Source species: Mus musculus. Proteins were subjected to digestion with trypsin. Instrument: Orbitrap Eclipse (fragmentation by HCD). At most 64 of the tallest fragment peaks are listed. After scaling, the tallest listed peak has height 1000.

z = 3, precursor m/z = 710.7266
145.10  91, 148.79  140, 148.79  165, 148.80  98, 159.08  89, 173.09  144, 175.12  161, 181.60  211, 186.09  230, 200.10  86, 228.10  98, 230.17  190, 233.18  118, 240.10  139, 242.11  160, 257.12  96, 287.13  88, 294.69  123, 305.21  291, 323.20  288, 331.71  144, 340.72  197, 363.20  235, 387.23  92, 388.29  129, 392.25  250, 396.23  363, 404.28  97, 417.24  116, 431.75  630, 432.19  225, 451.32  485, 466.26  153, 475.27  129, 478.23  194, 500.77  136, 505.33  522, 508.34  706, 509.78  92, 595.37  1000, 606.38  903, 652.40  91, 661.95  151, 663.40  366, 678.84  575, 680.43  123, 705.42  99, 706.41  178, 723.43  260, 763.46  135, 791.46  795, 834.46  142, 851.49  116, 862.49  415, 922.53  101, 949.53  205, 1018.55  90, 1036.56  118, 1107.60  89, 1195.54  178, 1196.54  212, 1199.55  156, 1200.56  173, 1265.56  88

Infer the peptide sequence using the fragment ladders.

At charge 3+, a precursor m/z of 710.7266 gives a neutral mass of 2129.158 Da.

The y ladder begins at 19.018 (water plus a proton) and is read from the C-terminus:
y1 451.32: +432.30 = K(+304.21)
y2 508.34: +57.02 = G
y3 595.37: +87.03 = S
y4 723.43: +128.06 = Q
y5 851.49: +128.06 = Q
y6 922.53: +71.04 = A
Whole peptide (MH+) minus the last y ion: 1207.64 = a gap, left open

Reading the b ions from the N-terminus, with a proton (1.007) as the start:
b1 392.25: +391.24 = S with the terminal +304.21
b2 505.33: +113.08 = L/I
b3 606.38: +101.05 = T
b4 663.40: +57.02 = G
b5 791.46: +128.06 = Q
b6 862.49: +71.03 = A
b7 949.53: +87.04 = S
b8 1036.56: +87.03 = S
b9 1107.60: +71.04 = A

b 1107.60 plus y 922.53 differs from the neutral mass plus two protons by 101.04 = T

Assigned peptide [TMTpro]-SLTGQASSATAQQSGK[TMTpro], theoretical mass 2129.157 Da. Telling L from I takes more than these masses.

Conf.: 0.99
Fragment assignments: 451.32 [y1], 508.34 [y2], 595.37 [y3], 723.43 [y4], 851.49 [y5], 922.53 [y6], 392.25 [b1], 505.33 [b2], 606.38 [b3], 663.40 [b4], 791.46 [b5], 862.49 [b6], 949.53 [b7], 1036.56 [b8], 1107.60 [b9], 705.42 [y4-18], 706.41 [y4-17], 834.46 [y5-17], 417.24 [y5-18(2+)], 1018.55 [b8-18], 763.46 [a5], 145.10 [internal AT-28], 159.08 [internal TG], 173.09 [internal AT], 186.09 [internal GQ], 200.10 [internal QA], 257.12 [internal QQ], 287.13 [internal TGQ], 305.21 [tag ion]